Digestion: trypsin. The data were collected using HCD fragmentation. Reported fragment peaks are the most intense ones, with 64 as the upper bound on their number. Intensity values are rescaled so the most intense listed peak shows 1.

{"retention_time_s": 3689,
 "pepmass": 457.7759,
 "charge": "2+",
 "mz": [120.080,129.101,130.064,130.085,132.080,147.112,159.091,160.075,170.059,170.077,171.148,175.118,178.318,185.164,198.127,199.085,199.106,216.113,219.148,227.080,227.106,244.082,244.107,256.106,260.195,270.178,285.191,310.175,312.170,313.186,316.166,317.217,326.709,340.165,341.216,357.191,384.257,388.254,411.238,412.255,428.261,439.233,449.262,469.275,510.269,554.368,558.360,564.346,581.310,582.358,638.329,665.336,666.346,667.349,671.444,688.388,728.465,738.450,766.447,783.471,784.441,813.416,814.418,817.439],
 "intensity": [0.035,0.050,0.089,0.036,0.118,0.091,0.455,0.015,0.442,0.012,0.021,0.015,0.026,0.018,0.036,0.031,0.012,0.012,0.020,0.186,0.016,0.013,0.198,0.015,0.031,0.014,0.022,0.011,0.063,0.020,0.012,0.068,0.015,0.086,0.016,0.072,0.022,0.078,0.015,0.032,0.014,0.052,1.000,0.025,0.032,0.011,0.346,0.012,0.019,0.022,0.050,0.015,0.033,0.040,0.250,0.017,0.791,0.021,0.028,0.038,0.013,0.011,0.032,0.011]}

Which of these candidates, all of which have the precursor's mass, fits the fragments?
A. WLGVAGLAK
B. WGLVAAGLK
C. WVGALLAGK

B. Matches (b and y ions) = 5 for A, 9 for B and 3 for C.

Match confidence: 99%
Assignments: 129.101 -> y1-18, 130.085 -> y1-17, 147.112 -> y1, 159.091 -> W immonium, 216.113 -> a2, 244.107 -> b2, 260.195 -> y2, 270.178 -> internal GLV, 313.186 -> internal AAGL, 317.217 -> y3, 341.216 -> internal GLVA, 357.191 -> b3, 388.254 -> y4, 449.262 -> prec-17(2+), 558.360 -> y6, 671.444 -> y7, 728.465 -> y8